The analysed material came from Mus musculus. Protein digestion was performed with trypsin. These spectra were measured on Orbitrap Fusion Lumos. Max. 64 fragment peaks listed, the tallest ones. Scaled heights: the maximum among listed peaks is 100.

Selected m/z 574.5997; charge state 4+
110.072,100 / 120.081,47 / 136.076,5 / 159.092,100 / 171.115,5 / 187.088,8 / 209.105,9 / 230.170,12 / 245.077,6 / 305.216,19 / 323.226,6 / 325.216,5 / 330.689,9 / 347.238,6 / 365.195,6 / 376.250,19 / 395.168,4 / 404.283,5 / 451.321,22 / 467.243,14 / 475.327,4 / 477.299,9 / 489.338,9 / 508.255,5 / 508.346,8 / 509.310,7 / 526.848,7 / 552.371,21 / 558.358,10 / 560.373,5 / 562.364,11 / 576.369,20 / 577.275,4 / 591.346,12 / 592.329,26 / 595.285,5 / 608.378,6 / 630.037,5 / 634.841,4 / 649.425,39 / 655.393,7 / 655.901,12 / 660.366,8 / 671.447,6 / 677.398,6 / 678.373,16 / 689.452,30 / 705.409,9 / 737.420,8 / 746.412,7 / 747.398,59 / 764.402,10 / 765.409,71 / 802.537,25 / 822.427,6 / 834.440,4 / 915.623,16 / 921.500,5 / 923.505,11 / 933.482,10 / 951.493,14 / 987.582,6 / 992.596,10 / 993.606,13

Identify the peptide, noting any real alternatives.
[+304.2071]-ALSLLLHAADISHPTK[+304.2071]
Est. probability: 99%

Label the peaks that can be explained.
{"451.32": "y(1)+", "552.37": "y(2)+", "649.43": "y(3)+", "325.22": "y(3)++", "376.25": "b(1)+", "489.34": "b(2)+", "576.37": "b(3)+", "689.45": "b(4)+", "802.54": "b(5)+", "915.62": "b(6)+", "526.85": "b(7)++", "562.36": "b(8)++", "655.39": "b(10)++", "558.36": "b(3)-H2O+", "671.45": "b(4)-H2O+", "395.17": "int HAAD", "110.07": "imm. H", "305.22": "tag ion"}

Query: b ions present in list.
b1, b2, b3, b4, b5, b6, b7, b8 and b10.

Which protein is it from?
Dual specificity calcium/calmodulin-dependent 3',5'-cyclic nucleotide phosphodiesterase 1B (Pde1b, Q01065), residues 360 to 375.

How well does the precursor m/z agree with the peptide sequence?
The error is +3.9 ppm relative to the theoretical m/z of 574.5975.

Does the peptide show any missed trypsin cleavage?
No, none.